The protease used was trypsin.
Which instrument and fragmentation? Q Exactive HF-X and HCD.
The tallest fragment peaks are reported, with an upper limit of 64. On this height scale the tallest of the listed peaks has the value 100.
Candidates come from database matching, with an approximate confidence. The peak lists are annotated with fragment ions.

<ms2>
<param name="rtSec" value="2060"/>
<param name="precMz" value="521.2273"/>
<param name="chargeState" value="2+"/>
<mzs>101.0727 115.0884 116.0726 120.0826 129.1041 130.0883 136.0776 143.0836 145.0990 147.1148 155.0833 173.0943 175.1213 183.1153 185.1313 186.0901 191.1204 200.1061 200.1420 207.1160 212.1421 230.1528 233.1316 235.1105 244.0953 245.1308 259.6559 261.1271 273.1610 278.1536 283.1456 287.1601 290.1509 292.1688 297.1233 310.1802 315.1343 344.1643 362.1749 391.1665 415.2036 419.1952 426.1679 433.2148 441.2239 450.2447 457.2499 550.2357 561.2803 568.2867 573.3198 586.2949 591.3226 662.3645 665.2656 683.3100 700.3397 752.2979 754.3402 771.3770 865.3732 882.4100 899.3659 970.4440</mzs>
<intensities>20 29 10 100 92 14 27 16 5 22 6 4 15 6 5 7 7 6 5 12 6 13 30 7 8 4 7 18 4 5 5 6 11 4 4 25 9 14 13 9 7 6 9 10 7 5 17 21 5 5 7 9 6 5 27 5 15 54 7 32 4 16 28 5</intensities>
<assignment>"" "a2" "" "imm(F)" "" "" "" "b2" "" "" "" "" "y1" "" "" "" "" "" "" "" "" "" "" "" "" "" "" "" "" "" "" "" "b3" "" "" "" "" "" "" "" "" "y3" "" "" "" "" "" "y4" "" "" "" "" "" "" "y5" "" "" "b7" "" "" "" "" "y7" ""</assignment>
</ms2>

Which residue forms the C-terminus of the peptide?
Arginine, i.e. R.

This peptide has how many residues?
9 residues.

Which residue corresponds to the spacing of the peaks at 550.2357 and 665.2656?
Delta = 115.0299; match: aspartate (D) (residue mass 115.0269).

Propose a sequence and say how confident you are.
AAFSDMEDR, probability 99%
Another precursor seems to contribute: TKPYTAQANEFYK (3+), giving y1 147.11, b2 230.15, y2 310.18, y3 457.25, y4 586.29, b5 591.32, y5 700.34, y6 771.38